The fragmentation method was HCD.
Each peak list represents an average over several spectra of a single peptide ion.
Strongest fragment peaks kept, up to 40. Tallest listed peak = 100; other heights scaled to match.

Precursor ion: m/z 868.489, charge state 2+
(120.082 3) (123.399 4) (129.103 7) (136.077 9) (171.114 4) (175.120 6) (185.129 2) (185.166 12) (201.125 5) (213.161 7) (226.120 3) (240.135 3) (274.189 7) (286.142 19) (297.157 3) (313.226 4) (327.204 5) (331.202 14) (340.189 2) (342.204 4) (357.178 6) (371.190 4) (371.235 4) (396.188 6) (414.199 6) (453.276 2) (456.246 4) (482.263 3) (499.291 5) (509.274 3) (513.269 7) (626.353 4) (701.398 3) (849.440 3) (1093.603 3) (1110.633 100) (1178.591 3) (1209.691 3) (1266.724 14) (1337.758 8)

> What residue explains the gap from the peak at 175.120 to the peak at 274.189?
The gap amounts to 99.069; the matching residue is valine (V) at residue mass 99.068.

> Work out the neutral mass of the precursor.
The value is 1734.963 Da, the product of (m/z − 1.00728) and 2.

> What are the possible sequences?
VADIAGVPAQINIAEVR
Conf.: very high, 99%

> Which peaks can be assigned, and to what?
- y1 +R, 175.120
- y2 +V, 274.189
- y6, 701.398
- y10, 1110.633
- y11 +V, 1209.691
- y12 +G, 1266.724
- y13 +A, 1337.758
- b2 +VA, 171.114
- b3 +D, 286.142
- b7, 626.353
- y10-NH3, 1093.603
- b6-H2O, 509.274
- internal IA, 185.129
- internal PAQ, 297.157
- internal DIAG, 357.178
- internal ADIA, 371.190

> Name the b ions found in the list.
b2, b3 and b7.

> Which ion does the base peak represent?
The peak at m/z 1110.633 is y10: the last 10 residues (PAQINIAEVR), charge 1+.